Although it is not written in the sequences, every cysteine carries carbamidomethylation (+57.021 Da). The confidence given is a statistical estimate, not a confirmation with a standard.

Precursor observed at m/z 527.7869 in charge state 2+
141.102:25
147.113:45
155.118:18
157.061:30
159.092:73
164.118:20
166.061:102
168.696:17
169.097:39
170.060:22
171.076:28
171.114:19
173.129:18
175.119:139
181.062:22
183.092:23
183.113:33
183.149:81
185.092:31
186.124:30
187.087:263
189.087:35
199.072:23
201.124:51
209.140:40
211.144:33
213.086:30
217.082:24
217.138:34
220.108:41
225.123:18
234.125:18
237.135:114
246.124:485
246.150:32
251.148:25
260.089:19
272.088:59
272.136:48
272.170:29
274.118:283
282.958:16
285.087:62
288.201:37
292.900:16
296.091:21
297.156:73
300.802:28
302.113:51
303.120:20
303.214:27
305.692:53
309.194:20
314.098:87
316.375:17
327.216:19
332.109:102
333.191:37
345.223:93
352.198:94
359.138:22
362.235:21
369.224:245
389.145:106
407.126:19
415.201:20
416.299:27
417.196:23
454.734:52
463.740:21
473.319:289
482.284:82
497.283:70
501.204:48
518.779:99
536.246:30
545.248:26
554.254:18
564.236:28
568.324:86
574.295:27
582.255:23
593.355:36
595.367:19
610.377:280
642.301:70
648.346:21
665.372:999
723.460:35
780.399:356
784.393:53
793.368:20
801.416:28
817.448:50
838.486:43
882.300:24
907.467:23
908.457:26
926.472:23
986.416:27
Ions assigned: 147.113 y1, 189.087 a2, 199.072 b2-H2O, 217.082 b2, 303.214 y2, 305.692 y5++, 314.098 b3-H2O, 332.109 b3, 362.235 y6++, 416.299 y3, 454.734 b8++, 473.319 y4, 518.779 p-H2O++, 554.254 a5, 564.236 b5-H2O, 582.255 b5, 593.355 y5-NH3, 610.377 y5, 723.460 y6, 838.486 y7, 908.457 b8
Best candidate: ESDIHGLRK
Assignment confidence: 0.99
Mods: none; Calculated monoisotopic mass: 1053.5567 Da; Intensity explained: 20%; Bonds covered: 7 of 8; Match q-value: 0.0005; Measured neutral mass: 1053.559 Da; Order not shown by the fragments: E1-S2

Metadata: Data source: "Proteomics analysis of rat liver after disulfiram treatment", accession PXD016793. The sample was taken from Rattus norvegicus. The sample: strain: Sprague-Dawley; material: liver; treatment: disulfiram; dose: 100 mg/kg body weight; medium: standard diet; time: 12 weeks. The peptides result from digestion with trypsin. Acquisition: HCD on Q Exactive.